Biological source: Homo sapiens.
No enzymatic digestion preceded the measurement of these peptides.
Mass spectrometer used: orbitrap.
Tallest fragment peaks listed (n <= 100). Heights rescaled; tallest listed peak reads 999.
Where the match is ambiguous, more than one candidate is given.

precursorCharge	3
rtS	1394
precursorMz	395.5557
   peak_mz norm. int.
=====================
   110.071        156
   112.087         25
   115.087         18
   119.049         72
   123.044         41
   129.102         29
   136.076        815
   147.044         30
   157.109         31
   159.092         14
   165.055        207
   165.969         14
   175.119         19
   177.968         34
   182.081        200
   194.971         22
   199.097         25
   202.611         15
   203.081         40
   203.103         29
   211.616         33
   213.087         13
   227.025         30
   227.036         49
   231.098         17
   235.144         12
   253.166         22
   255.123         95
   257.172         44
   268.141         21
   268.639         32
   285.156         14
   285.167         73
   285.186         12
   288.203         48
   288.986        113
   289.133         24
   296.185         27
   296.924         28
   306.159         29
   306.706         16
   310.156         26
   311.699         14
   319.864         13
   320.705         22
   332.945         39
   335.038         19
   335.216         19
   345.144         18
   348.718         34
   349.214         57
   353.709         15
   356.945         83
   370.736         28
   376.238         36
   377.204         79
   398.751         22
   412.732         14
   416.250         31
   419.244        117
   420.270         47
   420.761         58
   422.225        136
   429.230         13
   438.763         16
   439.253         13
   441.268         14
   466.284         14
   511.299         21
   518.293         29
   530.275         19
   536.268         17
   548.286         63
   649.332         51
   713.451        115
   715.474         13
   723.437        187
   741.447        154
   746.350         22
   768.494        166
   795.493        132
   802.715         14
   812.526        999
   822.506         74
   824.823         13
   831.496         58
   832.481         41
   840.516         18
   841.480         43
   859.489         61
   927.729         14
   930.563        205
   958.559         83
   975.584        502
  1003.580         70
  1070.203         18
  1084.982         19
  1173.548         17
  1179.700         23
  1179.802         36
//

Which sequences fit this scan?
RQRKATVYY, probability 99%

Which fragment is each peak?
182.081 y1, 345.144 y2, 285.167 b2, 441.268 b3, 285.186 b4++, 320.705 b5++, 741.447 b6, 840.516 b7, 420.761 b7++, 1003.580 b8, 268.141 b2-NH3, 311.699 b5-H2O++, 723.437 b6-H2O, 822.506 b7-H2O, 257.172 a2, 713.451 a6, 812.526 a7, 975.584 a8, 112.087 imm R-NH3, 136.076 imm Y
Likely interfering peptide: RQHNTEIRM (3+, m/z 395.54): 306.159 y2, 419.244 y3, 422.225 b3, 536.268 b4, 548.286 y4, 649.332 y5